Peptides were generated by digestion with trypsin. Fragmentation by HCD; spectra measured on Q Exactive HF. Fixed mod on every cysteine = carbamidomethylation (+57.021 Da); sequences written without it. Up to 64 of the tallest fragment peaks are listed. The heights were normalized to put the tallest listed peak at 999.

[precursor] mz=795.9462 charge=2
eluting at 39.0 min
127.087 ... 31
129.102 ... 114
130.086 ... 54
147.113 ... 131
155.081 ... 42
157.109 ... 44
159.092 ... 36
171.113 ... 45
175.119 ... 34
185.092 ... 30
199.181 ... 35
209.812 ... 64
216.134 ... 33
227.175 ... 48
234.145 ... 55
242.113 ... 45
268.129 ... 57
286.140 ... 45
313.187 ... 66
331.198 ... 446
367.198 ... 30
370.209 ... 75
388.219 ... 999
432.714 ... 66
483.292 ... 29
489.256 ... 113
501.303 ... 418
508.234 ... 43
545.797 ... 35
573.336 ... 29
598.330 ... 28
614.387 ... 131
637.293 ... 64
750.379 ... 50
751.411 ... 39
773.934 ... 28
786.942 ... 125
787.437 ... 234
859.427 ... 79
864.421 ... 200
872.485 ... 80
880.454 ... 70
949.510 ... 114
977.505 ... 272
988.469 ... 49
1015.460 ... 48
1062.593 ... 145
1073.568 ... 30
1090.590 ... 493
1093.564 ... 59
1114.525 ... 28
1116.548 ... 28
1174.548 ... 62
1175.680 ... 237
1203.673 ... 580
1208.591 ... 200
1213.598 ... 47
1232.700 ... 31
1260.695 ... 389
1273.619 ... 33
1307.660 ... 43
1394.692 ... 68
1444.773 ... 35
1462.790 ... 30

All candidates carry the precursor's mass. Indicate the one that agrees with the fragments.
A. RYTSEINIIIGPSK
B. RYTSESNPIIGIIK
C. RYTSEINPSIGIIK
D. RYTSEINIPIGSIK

Which one? A, RYTSEINIIIGPSK.

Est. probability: 0.99
Peaks accounted for:
internal GP-CO 127.09
y1-H2O 129.10
y1-NH3 130.09
y1 147.11
internal GP 155.08
internal IG 171.11
internal PS 185.09
internal II-CO 199.18
y2-H2O 216.13
internal II 227.18
y2 234.15
internal GPS 242.11
y3-H2O 313.19
y3 331.20
y4-H2O 370.21
y4 388.22
b7^2 432.71
y5-H2O 483.29
b8^2 489.26
y5 501.30
b9^2 545.80
y6 614.39
b5 637.29
b6 750.38
parent-H2O^2 786.94
parent-NH3^2 787.44
b7 864.42
a8 949.51
b8 977.51
a9 1062.59
b9-NH3 1073.57
b9 1090.59
a10 1175.68
b10 1203.67
a11 1232.70
b11 1260.70
b13 1444.77